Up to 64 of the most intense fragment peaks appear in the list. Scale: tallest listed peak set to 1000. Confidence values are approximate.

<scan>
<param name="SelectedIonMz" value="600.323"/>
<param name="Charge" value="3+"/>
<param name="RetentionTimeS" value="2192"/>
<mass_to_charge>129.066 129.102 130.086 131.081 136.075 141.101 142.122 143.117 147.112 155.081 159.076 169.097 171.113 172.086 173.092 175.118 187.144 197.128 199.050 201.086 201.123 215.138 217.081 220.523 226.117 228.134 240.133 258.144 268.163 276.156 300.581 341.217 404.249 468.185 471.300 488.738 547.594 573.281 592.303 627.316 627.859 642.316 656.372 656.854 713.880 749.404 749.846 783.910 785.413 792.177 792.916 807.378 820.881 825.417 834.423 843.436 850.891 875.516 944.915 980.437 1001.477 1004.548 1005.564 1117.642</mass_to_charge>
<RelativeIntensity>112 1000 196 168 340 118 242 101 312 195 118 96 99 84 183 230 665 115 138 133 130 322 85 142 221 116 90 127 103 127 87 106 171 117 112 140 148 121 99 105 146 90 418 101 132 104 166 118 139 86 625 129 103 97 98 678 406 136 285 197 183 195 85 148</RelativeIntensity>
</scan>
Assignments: 129.102 y(1)-H2O, 130.086 y(1)-NH3, 147.112 y(1), 187.144 a(2), 197.128 b(2)-H2O, 215.138 b(2), 258.144 y(2)-H2O, 276.156 y(2), 404.249 y(3), 627.859 y(11) 2+, 656.372 y(12) 2+, 713.880 y(13) 2+, 749.404 y(14) 2+, 783.910 y(15)-H2O 2+, 792.916 y(15) 2+, 834.423 y(16)-H2O 2+, 843.436 y(16) 2+, 875.516 y(8), 1004.548 y(9), 1117.642 y(10)
Interpretation: ITSADGHIESSALLKEK, secure
PTMs: none | Elemental formula: C77H131N21O28 | Monoisotopic mass: 1797.9472 Da | Explained intensity: 48% | Neutral mass: 1797.947 Da

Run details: This one is from Homo sapiens. GFP-Trap pull-down from transfected HEK293 lysates, on-bead trypsin/LysC digestion, C18 StageTip desalting; nanoLC (50 cm C18, 91 min gradient) on Q Exactive HF-X, data-dependent top-20 HCD, label-free quantification. Experimental condition: strain: HEK293; material: cell lysate; extract: GFP-Trap affinity pull-down. Proteins were digested with trypsin. How were the spectra acquired? On Q Exactive HF-X, using HCD.